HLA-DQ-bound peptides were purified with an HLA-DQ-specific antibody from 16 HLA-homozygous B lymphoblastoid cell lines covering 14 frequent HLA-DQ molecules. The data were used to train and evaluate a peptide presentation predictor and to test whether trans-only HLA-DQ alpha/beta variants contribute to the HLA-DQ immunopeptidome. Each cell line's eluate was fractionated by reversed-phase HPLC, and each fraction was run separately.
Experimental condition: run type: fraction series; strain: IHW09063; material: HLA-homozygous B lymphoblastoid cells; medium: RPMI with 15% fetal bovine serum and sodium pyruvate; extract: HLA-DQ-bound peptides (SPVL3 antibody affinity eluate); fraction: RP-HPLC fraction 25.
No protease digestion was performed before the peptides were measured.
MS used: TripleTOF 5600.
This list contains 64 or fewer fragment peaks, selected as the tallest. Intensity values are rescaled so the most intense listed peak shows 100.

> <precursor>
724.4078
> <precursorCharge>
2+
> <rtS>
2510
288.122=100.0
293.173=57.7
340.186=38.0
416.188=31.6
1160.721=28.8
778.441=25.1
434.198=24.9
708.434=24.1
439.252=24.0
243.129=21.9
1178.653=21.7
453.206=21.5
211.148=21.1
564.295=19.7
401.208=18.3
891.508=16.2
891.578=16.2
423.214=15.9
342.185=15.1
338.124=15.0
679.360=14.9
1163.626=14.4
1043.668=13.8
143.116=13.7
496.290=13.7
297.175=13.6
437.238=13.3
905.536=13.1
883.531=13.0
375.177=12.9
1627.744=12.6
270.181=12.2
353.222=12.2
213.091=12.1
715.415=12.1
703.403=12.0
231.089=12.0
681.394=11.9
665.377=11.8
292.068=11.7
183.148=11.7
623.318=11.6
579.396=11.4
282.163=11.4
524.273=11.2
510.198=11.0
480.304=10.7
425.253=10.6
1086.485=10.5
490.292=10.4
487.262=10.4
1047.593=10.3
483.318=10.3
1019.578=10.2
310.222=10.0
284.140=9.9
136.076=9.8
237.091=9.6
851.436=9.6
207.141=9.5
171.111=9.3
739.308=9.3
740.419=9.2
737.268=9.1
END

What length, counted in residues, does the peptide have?
Length: 14 residues.

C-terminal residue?
It is glycine (G).

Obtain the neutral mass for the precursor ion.
From (m/z − 1.00728) × 2 we get 1446.801 Da.

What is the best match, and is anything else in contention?
GIVPIVEPEILPDG (very high)

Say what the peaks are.
mz,ion
288.122,y3+
401.208,y4+
1178.653,y11+
171.111,b2+
270.181,b3+
480.304,b5+
579.396,b6+
708.434,b7+
1047.593,b10+
1160.721,b11+
496.290,y5-H2O+
851.436,y8-H2O+
143.116,a2+
715.415,precursor-H2O++
340.186,int. PEI
439.252,int. PIVE

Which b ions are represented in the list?
b2, b3, b5, b6, b7, b10 and b11.

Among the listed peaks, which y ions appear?
y3, y4 and y11.